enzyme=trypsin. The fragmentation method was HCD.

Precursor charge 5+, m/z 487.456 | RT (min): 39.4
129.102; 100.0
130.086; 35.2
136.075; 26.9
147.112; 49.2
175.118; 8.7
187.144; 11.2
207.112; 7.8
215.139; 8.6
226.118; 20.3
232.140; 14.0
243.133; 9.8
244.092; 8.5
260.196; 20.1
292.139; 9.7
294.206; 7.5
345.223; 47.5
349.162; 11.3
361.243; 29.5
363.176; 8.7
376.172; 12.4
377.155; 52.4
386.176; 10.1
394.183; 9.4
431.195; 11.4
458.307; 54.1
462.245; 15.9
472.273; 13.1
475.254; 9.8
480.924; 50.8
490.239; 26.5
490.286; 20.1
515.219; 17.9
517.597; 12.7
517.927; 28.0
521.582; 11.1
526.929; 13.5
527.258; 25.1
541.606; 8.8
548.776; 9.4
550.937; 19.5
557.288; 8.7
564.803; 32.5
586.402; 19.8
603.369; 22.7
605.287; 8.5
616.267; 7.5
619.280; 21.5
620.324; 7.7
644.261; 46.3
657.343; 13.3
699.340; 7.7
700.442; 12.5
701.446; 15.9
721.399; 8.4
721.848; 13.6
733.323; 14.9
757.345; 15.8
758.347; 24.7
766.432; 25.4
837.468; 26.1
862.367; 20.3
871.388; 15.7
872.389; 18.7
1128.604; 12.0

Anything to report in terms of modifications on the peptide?
No, none.

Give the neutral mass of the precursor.
2432.244 Da, obtained as 5 × (m/z − 1.00728).

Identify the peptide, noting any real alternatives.
- QQHLENELKGQPGHAYLETLK - 99%

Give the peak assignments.
y1-H2O: 129.102
y1-NH3: 130.086
immonium Y: 136.075
y1: 147.112
int TL-CO: 187.144
int TL: 215.139
int QP: 226.118
int LE: 243.133
int EN: 244.092
y2: 260.196
int PGH: 292.139
y3: 361.243
int PGHA: 363.176
b3-H2O: 376.172
b3-NH3: 377.155
b3: 394.183
b7-H2O^2+: 431.195
y4-H2O: 472.273
b4-NH3: 490.239
y4: 490.286
y10^2+: 564.803
y5: 603.369
b5-NH3: 619.280
y11-NH3^2+: 620.324
y12^2+: 657.343
b13-NH3^2+: 721.848
b6-NH3: 733.323
y6: 766.432
y7: 837.468
b7-NH3: 862.367
y10: 1128.604